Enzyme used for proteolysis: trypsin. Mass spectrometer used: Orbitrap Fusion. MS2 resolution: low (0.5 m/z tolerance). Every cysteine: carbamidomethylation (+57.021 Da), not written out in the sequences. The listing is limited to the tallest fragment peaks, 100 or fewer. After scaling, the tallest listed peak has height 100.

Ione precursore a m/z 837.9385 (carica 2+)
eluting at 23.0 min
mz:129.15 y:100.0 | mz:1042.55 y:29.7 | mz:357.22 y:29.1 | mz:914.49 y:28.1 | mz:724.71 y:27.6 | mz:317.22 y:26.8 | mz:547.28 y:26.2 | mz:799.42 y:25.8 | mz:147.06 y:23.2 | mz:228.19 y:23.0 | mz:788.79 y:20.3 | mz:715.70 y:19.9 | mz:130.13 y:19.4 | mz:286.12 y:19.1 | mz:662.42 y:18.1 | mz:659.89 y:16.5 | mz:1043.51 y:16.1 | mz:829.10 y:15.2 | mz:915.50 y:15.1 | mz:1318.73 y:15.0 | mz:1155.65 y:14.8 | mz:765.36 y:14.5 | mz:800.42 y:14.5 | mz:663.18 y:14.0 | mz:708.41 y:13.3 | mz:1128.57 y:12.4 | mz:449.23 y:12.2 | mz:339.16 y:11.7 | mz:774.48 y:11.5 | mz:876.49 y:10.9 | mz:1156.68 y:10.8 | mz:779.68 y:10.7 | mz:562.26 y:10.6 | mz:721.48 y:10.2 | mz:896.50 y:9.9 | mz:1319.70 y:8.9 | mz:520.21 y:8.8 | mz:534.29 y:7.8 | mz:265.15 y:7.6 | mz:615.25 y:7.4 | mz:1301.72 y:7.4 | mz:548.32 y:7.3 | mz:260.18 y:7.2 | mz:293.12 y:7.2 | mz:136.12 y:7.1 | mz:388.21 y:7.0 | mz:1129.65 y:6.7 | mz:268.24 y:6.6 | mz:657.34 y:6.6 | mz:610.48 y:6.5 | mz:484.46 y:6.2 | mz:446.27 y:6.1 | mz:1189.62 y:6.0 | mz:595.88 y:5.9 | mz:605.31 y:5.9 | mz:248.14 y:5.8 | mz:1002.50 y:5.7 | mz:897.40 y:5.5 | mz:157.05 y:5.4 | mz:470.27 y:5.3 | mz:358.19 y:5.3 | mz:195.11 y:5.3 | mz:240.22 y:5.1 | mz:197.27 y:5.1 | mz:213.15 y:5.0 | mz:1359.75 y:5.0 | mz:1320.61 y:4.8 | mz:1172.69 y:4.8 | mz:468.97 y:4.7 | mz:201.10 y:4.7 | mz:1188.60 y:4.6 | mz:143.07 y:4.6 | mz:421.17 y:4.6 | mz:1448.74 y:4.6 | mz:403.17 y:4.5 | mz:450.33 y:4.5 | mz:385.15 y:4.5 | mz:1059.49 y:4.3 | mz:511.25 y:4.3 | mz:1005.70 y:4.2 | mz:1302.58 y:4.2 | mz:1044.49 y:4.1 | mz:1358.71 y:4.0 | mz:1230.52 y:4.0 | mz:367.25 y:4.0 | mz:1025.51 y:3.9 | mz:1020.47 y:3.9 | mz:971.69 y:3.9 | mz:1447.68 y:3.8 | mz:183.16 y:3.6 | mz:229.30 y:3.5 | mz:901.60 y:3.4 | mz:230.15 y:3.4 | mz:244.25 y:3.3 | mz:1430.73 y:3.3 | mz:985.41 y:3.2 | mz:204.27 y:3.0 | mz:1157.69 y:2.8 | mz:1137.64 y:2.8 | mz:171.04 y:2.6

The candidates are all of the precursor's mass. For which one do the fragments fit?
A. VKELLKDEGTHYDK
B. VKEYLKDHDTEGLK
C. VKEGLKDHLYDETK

Option B.

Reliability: 99%
Annotation:
mz,ion
129.15,y1-H2O+
1042.55,y9+
357.22,b3+
914.49,y8+
724.71,y12++
317.22,y3+
547.28,y5+
799.42,y7+
147.06,y1+
228.19,b2+
662.42,y6+
659.89,y11++
1043.51,y9+ M+1
829.10,prec-H2O++
915.50,y8+ M+1
1318.73,y11+
1155.65,y10+
800.42,y7+ M+1
708.41,b12++
1128.57,b9+
339.16,b3-H2O+
876.49,b7+
1156.68,y10+ M+1
896.50,y8-H2O+
1319.70,y11+ M+1
520.21,b4+
1301.72,y11-NH3+
548.32,y5+ M+1
260.18,y2+
136.12,imm Y
1129.65,b9+ M+1
446.27,y4+
605.31,a5+
358.19,b3+ M+1
1302.58,y11-NH3+ M+1
1358.71,b11+
1025.51,y9-NH3+
1447.68,y12+
1430.73,y12-NH3+
1137.64,y10-H2O+